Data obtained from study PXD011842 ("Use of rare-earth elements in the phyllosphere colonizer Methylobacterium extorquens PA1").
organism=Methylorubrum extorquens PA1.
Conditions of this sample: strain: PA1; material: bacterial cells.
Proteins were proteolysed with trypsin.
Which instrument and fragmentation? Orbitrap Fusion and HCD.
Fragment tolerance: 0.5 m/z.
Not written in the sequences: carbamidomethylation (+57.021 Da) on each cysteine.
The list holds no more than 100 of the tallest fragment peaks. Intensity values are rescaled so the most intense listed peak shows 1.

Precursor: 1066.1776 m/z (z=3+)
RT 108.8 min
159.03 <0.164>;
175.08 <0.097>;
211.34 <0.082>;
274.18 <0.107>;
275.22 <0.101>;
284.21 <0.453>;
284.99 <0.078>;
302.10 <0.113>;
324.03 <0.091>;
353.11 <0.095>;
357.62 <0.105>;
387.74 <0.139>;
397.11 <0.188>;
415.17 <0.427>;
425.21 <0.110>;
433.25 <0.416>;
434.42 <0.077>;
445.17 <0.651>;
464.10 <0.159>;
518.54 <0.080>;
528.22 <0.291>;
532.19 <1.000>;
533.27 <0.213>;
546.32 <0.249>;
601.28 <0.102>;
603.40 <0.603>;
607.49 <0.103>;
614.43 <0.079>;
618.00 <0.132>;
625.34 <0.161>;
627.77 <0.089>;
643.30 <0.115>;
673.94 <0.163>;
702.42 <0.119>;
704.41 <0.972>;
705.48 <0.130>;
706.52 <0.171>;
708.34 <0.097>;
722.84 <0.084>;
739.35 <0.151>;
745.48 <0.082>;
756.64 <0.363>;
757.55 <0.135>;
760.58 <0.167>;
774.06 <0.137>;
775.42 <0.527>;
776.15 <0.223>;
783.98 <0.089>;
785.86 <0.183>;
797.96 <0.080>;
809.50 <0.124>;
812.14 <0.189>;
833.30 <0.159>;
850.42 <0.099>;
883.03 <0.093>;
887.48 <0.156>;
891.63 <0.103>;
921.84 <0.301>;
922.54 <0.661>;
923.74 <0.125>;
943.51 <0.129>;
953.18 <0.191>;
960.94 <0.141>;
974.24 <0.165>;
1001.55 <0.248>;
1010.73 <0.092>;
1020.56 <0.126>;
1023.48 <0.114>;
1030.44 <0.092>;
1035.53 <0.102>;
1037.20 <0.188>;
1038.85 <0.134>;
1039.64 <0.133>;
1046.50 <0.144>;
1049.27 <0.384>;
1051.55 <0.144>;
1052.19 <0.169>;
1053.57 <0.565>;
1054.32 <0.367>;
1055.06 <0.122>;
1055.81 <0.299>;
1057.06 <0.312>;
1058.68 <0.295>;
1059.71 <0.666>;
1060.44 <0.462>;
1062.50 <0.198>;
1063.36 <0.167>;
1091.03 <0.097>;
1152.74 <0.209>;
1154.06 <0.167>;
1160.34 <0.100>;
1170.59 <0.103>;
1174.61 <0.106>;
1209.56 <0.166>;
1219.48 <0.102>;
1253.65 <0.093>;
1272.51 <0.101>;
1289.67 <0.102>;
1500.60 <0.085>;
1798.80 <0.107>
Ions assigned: y1 at 175.08 | y2 at 274.18 | y4 at 445.17 | y5 at 532.19 | y6 at 603.40 | y7 at 704.41 | y8 at 775.42 | y9 at 922.54 | y10 at 1053.57 | y11 at 1152.74 | b4 at 415.17 | b5 at 546.32 | b6 at 643.30 | b7 at 756.64 | y10-H2O at 1035.53 | b3-H2O at 284.21 | b5-H2O at 528.22 | b6-H2O at 625.34 | b3 or y6 2+ at 302.10 | prec-H2O 3+ at 1060.44 | imm W at 159.03 | y5 M+1 at 533.27 | y7 M+1 at 705.48 | b7 M+1 at 757.55 | y9 M+1 at 923.74
Best candidate: ISTIMPLPEDETSWDTLDVMFATASGNVR
Estimated confidence: very high
Runners-up: none
Chemical formula: C139H218N34O48S2
Calculated monoisotopic mass: 3195.5104 Da
Mass error: +0.2 ppm
Intensity explained: 44%
Backbone bonds with an ion: 14 of 28
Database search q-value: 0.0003
Residues the ladder does not order: I1-I4, P8-D18, G26-N27